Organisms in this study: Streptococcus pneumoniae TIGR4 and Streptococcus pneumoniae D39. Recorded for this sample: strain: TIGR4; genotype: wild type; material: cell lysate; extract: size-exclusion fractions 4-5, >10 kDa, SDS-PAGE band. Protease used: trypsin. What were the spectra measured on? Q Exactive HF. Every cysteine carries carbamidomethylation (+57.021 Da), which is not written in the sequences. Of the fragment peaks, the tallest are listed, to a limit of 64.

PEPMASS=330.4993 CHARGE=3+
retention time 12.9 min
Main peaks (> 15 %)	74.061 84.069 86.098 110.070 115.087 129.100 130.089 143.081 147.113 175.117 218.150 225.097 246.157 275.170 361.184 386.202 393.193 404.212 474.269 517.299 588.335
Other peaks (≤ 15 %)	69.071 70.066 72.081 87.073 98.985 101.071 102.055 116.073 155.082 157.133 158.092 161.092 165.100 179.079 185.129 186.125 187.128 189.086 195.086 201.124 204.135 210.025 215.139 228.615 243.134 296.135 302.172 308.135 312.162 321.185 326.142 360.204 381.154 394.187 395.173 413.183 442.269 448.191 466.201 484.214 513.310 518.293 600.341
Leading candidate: TSHSAIM(ox)AR
How sure: very strong
Mods: oxidation on M7 | Molecular formula: C39H68N14O14S | Error: +0.1 ppm | Bonds covered: 7 of 8 | Protein's organism: Streptococcus pneumoniae | Precursor neutral mass: 988.476 Da | Stretches of unproven order: T1-S2
Ions assigned: {"74.061": "a1", "86.098": "immonium L/I", "110.070": "immonium H", "158.092": "y1-NH3", "161.092": "a2", "175.117": "y1", "189.086": "b2", "246.157": "y2", "296.135": "HSA internal", "308.135": "b3-H2O", "326.142": "b3", "393.193": "y3", "395.173": "b4-H2O", "413.183": "b4", "466.201": "b5-H2O", "484.214": "b5", "513.310": "y5-CH4SO", "600.341": "y6-CH4SO"}
Likely co-fragmented peptide: AALEGAK (2+), giving b2 143.081, y1 147.113, y2 218.150, y3 275.170, y4 404.212, y5 517.299, y6 588.335